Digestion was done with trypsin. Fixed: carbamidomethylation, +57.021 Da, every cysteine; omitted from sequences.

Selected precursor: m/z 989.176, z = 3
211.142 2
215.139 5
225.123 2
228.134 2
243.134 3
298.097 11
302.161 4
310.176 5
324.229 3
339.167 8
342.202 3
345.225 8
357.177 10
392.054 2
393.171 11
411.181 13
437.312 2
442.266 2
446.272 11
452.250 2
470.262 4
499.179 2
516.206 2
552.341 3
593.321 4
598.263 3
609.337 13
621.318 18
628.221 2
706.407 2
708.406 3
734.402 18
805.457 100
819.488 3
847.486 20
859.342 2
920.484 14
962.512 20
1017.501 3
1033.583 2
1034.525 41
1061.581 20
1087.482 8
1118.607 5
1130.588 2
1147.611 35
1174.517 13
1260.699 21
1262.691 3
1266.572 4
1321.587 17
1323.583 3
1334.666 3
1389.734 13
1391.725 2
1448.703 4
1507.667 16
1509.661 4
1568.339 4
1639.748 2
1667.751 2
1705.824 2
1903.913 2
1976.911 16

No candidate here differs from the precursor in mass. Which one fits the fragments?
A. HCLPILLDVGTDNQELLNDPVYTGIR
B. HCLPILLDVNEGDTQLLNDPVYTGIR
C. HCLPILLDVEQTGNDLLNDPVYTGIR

Option: A; peptide: HCLPILLDVGTDNQELLNDPVYTGIR.

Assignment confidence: 0.99
Labelled peaks:
- 215.139: int. EL-CO
- 225.123: int. EL-H2O
- 228.134: int. LN
- 243.134: int. EL
- 298.097: b2
- 324.229: int. LPI
- 342.202: int. LLD
- 345.225: y3
- 393.171: b3-H2O
- 411.181: b3
- 437.312: int. LPIL
- 446.272: y4
- 470.262: int. ELLN
- 552.341: int. PILLD
- 593.321: a5
- 609.337: y5
- 621.318: b5
- 706.407: a6
- 708.406: y6
- 734.402: b6
- 805.457: y7
- 819.488: a7
- 847.486: b7
- 920.484: y8
- 962.512: b8
- 1017.501: y9-NH3
- 1033.583: a9
- 1034.525: y9
- 1061.581: b9
- 1118.607: b10
- 1130.588: y10-NH3
- 1147.611: y10
- 1260.699: y11
- 1334.666: b12
- 1389.734: y12
- 1705.824: b15